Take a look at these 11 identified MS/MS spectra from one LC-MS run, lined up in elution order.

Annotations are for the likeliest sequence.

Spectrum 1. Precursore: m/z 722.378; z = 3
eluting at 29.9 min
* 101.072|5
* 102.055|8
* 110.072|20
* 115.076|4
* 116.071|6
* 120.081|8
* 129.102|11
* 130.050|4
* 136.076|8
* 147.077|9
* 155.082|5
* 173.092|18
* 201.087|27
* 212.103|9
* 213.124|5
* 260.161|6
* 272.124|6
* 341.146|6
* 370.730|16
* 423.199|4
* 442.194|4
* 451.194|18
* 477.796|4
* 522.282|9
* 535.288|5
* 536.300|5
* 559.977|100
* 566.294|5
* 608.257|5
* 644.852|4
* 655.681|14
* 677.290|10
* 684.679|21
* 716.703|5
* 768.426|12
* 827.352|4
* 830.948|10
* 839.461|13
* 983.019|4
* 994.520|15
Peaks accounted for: y2+ +QL at 260.16; y6++ at 370.73; y14++ at 839.46; y17++ +ATD at 983.02; y17+++ at 655.68; b2+ +AE at 201.09; b3+ +A at 272.12; y14-NH3++ at 830.95; a2+ at 173.09; precursor-NH3+++ at 716.70; imm. Q at 101.07; imm. E at 102.06
Suggested sequence: AEATDPVEQRAQEAPRRQL
Chance of being right: 90%
Lower-ranked matches: none found

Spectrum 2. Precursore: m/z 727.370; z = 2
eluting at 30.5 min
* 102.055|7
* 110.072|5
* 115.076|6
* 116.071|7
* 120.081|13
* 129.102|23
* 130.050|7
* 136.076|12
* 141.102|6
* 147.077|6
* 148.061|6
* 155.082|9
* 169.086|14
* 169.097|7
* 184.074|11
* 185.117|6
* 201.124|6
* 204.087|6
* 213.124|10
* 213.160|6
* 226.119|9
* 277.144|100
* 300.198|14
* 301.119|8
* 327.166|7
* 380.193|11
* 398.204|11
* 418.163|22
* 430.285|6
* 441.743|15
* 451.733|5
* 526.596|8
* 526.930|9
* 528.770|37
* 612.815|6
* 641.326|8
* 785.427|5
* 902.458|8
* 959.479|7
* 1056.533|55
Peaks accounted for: y8+ at 902.46; y8++ at 451.73; y9+ +G at 959.48; y10+ +P at 1056.53; y10++ at 528.77; y12++ +PA at 612.82; y13++ +G at 641.33; b4+ at 327.17; b5+ +A at 398.20; y2-H2O+ at 201.12; b2-H2O+ at 155.08; b5-H2O+ at 380.19; internal GPA at 226.12; imm. E at 102.06
Suggested sequence: ATGPAPGPSVDRETV
Chance of being right: 90%
Lower-ranked matches: none found

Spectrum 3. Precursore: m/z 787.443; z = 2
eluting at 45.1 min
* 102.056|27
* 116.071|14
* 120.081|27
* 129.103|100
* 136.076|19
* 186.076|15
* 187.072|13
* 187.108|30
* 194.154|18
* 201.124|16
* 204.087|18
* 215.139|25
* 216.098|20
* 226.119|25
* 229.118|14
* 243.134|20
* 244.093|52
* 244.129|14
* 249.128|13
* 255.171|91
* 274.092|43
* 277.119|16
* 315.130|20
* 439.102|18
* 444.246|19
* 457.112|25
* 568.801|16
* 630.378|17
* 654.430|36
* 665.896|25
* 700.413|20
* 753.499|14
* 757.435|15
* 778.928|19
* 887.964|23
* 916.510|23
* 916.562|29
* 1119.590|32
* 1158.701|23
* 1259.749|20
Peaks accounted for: y6+ at 654.43; y7+ +V at 753.50; y8+ +Y at 916.56; y11+ +GGK at 1158.70; y12+ +T at 1259.75; y12++ at 630.38; y13++ +A at 665.90; b2+ +NE at 244.09; b3+ +A at 315.13; a2+ at 216.10; precursor-NH3++ at 778.93; imm. E at 102.06; imm. Y at 136.08
Suggested sequence: NEATGGKYVPRAVLV
Chance of being right: 90%
Lower-ranked matches: none found

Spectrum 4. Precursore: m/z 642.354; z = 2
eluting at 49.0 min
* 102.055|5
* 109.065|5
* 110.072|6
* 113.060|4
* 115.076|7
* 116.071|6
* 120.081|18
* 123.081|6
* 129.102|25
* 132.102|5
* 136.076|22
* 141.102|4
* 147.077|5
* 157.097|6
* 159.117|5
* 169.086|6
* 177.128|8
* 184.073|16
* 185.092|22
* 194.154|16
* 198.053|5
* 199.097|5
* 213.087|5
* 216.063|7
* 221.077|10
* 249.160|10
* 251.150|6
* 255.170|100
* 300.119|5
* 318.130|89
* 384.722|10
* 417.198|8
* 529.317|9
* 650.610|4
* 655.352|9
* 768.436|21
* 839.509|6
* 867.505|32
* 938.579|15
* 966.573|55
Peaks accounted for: y2+ +SD at 221.08; y3+ +P at 318.13; y4+ +V at 417.20; b6+ at 655.35; b7+ +L at 768.44; b7++ at 384.72; b8+ +V at 867.51; b9+ +V at 966.57; y3-H2O+ at 300.12; a8+ at 839.51; a9+ at 938.58
Suggested sequence: QRGDVVLVVPSD
Chance of being right: 90%
Lower-ranked matches: none found

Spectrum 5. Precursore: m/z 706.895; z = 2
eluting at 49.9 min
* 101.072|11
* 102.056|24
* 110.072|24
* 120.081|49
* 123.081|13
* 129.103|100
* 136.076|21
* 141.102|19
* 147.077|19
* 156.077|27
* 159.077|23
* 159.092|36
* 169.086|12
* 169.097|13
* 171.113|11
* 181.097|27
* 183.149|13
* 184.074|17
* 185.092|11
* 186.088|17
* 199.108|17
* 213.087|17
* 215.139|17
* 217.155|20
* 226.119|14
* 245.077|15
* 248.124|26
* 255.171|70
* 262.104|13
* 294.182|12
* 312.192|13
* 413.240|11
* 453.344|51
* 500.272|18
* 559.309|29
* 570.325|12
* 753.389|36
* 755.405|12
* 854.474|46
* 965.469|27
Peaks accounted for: y2+ +GA at 147.08; y3+ +T at 248.12; y6+ +PTL at 559.31; b2+ +AN at 186.09; b7+ at 755.41; b8+ +V at 854.47; imm. Q at 101.07
Suggested sequence: ANVKQVDVPTLTGA
Chance of being right: 90%
Lower-ranked matches: none found

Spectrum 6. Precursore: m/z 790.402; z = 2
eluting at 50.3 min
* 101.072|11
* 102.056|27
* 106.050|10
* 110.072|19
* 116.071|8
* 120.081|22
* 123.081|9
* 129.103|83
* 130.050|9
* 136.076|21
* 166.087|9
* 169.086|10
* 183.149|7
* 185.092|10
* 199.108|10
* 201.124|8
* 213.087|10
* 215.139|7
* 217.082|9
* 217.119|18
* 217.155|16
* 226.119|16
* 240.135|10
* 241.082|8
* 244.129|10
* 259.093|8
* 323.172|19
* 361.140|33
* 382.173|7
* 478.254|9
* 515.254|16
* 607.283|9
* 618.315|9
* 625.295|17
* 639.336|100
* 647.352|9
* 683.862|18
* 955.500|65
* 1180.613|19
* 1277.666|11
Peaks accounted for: y1+ +F at 166.09; y5+ at 647.35; y8+ +PPN at 955.50; y8++ at 478.25; y10+ +PQ at 1180.61; y11+ +P at 1277.67; y11++ at 639.34; b7+ at 625.30; b5-H2O+ at 382.17; b7-H2O+ at 607.28; internal PPQ at 323.17; imm. Q at 101.07; imm. E at 102.06; imm. F at 120.08
Suggested sequence: TGGSPPQPPNPEVRF
Chance of being right: 90%
Lower-ranked matches: none found

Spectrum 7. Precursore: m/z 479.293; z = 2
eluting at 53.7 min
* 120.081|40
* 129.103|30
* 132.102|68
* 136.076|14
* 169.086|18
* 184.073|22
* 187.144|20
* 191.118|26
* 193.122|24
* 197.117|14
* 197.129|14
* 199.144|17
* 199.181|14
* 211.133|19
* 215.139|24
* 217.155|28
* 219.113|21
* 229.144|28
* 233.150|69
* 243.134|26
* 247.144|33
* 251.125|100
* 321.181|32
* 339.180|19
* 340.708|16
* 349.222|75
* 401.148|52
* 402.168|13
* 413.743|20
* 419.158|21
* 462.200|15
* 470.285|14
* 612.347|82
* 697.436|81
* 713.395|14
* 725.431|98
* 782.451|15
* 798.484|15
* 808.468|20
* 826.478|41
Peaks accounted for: y1+ +L at 132.10; y2+ +T at 233.15; b5+ at 612.35; b6+ +L at 725.43; b7+ +T at 826.48; b7++ at 413.74; y2-H2O+ at 215.14; y6-H2O+ at 713.40; b7-H2O+ at 808.47; a2+ at 199.18; a6+ at 697.44; a7+ at 798.48; precursor-H2O++ at 470.29
Suggested sequence: LLRDNLTL
Chance of being right: 90%
Lower-ranked matches: none found

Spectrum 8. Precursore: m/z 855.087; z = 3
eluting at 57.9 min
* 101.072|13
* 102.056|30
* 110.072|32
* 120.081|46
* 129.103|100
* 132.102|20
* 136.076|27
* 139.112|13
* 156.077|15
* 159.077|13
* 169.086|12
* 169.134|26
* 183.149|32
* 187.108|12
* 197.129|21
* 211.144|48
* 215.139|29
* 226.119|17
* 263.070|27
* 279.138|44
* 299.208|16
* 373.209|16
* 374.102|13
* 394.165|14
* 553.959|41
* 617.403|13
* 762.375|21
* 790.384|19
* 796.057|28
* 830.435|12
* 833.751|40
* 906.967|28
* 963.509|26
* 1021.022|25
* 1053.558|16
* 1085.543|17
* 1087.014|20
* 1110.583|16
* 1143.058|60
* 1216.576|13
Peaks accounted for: y1+ +L at 132.10; y2+ +M[+15.9949] at 279.14; y3+ +D at 394.17; b2+ +IP at 211.14; b10+ at 1053.56; b16++ at 906.97; b17++ +L at 963.51; b18++ +D at 1021.02; b19++ +E at 1085.54; b20++ +D at 1143.06; b21++ +M[+15.9949] at 1216.58; y2-CH4SO+ at 215.14; a2+ at 183.15; precursor-CH4SO+++ at 833.75; imm. Q at 101.07; imm. E at 102.06; imm. Y at 136.08
Suggested sequence: IPVGSLKNEDTPNRQYLDEDM[+15.9949]L
Chance of being right: 90%
Lower-ranked matches: none found

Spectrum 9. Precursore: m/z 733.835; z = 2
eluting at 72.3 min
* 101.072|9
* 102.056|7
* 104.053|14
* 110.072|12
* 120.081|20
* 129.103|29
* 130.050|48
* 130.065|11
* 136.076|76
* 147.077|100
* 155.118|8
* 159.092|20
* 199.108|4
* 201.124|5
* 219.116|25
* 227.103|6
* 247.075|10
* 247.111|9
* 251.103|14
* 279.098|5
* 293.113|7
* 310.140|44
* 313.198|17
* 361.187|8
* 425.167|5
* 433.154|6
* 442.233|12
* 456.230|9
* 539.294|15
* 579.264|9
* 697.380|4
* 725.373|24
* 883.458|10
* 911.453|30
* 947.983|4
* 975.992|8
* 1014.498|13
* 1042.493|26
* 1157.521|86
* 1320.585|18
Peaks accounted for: y1+ +Q at 147.08; y2+ +Y at 310.14; y3+ +D at 425.17; b3+ +VGR at 313.20; b5+ +PE at 539.29; b6+ +W at 725.37; b7+ +W at 911.45; b7++ at 456.23; b8+ +M at 1042.49; b9+ +D at 1157.52; b9++ at 579.26; b10+ +Y at 1320.59; y1-NH3+ at 130.05; y2-NH3+ at 293.11; a2+ at 129.10; a6+ at 697.38; a7+ at 883.46; a8+ at 1014.50; internal PE-CO at 199.11; internal PE at 227.10; internal MD at 247.08; internal DY-CO at 251.10; internal DY at 279.10; internal WMD at 433.15; imm. Q at 101.07; imm. E at 102.06; imm. M at 104.05; imm. Y at 136.08; imm. W at 159.09
Suggested sequence: VGRPEWWMDYQ
Chance of being right: 99%
Lower-ranked matches: none found

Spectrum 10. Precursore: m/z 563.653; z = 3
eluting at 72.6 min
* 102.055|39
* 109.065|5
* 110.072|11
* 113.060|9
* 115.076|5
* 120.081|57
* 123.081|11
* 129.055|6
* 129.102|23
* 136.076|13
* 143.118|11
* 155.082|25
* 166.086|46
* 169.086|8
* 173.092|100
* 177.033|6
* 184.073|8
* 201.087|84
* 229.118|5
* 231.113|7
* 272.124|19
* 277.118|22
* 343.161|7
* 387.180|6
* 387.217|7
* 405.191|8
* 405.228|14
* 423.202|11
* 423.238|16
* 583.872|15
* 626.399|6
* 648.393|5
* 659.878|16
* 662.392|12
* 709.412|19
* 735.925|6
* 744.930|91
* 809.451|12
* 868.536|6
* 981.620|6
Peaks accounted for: y1+ +F at 166.09; y12++ at 659.88; y13++ +V at 709.41; y14++ +A at 744.93; y15++ +E at 809.45; b2+ +AE at 201.09; b3+ +A at 272.12; y2-H2O+ at 277.12; y14-H2O++ at 735.93; b8-NH3++ at 405.23; a2+ at 173.09; internal VE at 229.12; internal GGVE at 343.16; imm. E at 102.06; imm. F at 120.08
Suggested sequence: AEAVSRVLNKLGGVEF
Chance of being right: 90%
Lower-ranked matches: none found

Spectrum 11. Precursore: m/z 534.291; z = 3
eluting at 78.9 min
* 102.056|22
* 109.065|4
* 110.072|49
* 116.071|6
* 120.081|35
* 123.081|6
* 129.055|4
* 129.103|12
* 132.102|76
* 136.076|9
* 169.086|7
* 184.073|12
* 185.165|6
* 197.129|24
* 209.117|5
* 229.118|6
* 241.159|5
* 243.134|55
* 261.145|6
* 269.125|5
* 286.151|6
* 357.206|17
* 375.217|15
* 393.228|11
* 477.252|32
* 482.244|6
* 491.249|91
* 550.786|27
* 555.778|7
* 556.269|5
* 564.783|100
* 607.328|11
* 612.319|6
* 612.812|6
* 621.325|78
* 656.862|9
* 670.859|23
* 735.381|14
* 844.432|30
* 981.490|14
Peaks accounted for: y1+ +L at 132.10; y2+ +E at 261.15; b2+ +ER at 286.15; b7+ at 844.43; b8+ +H at 981.49; b8++ at 491.25; b9++ +F at 564.78; b10++ +L at 621.33; b11++ +V at 670.86; b12++ +E at 735.38; y2-H2O+ at 243.13; b2-NH3+ at 269.13; b5-NH3+ at 612.32; b8-H2O++ at 482.24; b9-H2O++ at 555.78; b9-NH3++ at 556.27; b10-NH3++ at 612.81; a1+ at 102.06; internal PV at 197.13; internal VE at 229.12; imm. H at 110.07; imm. F at 120.08
Suggested sequence: ERPVFTNHFLVEL
Chance of being right: 99%
Lower-ranked matches: none found

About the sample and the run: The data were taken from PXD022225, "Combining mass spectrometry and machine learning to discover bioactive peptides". The origin of the sample is Mus musculus. Peptidome map of seven metabolically active mouse tissues (liver, muscle, ileum, brain, pancreas, epididymal and subcutaneous fat) from four diabetes-research mouse groups: leptin receptor-deficient db/db versus db/+ on C57BL/KS, and C57BL/6J on low-fat versus high-fat diet, with 12 animals per group. The data were used to train a machine learning model that ranks candidate bioactive peptides, some of which were then tested for function. Sample details: material: brain; strain: C57BL/KS; genotype: Lepr db/+; health: lean control; time: age 15 weeks. The peptides under study were measured in the absence of a protease digestion step. These are HCD spectra.